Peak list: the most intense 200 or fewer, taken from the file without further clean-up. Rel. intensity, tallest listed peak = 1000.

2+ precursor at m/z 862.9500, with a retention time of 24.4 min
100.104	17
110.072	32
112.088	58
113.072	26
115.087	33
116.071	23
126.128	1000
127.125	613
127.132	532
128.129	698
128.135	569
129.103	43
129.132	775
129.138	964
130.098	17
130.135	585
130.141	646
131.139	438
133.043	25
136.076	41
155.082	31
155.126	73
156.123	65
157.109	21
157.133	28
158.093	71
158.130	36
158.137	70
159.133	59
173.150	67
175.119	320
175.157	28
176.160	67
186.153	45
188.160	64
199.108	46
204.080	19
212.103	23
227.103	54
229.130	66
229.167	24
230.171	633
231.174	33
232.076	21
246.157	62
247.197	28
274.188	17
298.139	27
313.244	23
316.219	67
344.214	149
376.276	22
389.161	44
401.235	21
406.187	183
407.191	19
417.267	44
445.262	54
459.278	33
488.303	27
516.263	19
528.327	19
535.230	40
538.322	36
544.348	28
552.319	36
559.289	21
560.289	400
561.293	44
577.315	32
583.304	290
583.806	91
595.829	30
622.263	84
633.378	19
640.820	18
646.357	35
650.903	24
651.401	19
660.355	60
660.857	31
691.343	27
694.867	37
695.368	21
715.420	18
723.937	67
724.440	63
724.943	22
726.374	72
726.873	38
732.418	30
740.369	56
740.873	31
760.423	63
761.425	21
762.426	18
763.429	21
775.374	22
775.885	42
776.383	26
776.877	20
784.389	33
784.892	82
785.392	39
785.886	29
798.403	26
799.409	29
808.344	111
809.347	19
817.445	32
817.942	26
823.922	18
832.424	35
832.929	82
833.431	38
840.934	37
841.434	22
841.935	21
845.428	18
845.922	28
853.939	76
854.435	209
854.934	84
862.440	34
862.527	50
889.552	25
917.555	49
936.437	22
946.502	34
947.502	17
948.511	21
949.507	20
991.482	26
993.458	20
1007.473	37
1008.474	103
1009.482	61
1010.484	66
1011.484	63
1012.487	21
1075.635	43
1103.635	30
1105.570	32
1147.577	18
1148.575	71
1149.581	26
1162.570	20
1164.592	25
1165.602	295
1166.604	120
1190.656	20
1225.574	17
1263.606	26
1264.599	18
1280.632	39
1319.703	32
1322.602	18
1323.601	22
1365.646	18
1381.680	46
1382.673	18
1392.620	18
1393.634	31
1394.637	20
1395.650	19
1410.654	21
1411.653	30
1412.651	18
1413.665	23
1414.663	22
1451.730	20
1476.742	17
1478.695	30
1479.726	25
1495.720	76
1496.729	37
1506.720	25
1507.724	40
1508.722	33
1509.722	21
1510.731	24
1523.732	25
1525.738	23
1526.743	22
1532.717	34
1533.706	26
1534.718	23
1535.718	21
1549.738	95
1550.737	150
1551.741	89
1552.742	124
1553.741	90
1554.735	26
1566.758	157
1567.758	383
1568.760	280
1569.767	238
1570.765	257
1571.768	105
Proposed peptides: {"[TMT6plex]-NTDK[TMT6plex]WSEC[Carbamidomethyl]AR": 0.99}
Molecular formula: C67[13C]8H119N19[15N]2O23S; Monoisotopic mass: 1723.8717 Da; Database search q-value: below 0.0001; Stretches of unproven order: none
Fragment annotation:
y1 175.119
y2 246.157
y3 406.187
y4 535.230
y5 622.263
y6 808.344
y7 1165.602
y7 2+ 583.304
y8 1280.632
y8 2+ 640.820
y9 1381.680
y9 2+ 691.343
b1 344.214
b2 445.262
b3 560.289
b4 917.555
b5 1103.635
b5 2+ 552.319
b6 1190.656
b6 2+ 595.829
b7 1319.703
b7 2+ 660.355
b8 1479.726
b8 2+ 740.369
b9 2+ 775.885
y1-H2O 157.109
y1-NH3 158.093
y2-NH3 229.130
y3-NH3 389.161
y7-NH3 1148.575
y8-NH3 1263.606
a1 316.219
a2 417.267
a4 889.552
a5 1075.635
a8 1451.730
parent-H2O 2+ 853.939
parent-NH3 2+ 854.435
int(C[Carbamidomethyl]A-CO) 204.080
int(C[Carbamidomethyl]A) 232.076
int(K[TMT6plex]W) 544.348
int(TDK[TMT6plex]W) 760.423
Imm-R-NH3 112.088
Imm-C(cam) 133.043
cleaved tag 230.171
reporter ion 126.128
reporter ion 127.125
reporter ion 127.132
reporter ion 128.129
reporter ion 128.135
reporter ion 129.132
reporter ion 129.138
reporter ion 130.135
reporter ion 130.141
reporter ion 131.139
cleaved tag isotope 231.174
y3 isotope 407.191
b3 isotope 561.293
y7 2+ isotope 583.806
b7 2+ isotope 660.857
b8 2+ isotope 740.873
int(TDK[TMT6plex]W) isotope 761.425
int(TDK[TMT6plex]W) 2nd isotope 762.426
b9 2+ isotope 776.383
y6 isotope 809.347
parent-NH3 2+ isotope 854.934
y7-NH3 isotope 1149.581
y7 isotope 1166.604
y8-NH3 isotope 1264.599
y9 isotope 1382.673

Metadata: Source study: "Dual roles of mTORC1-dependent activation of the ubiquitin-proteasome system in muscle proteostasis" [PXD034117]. The biological material was derived from Mus musculus. The sample: material: skeletal muscle. Protein digestion was performed with trypsin. Instrument: Q Exactive HF.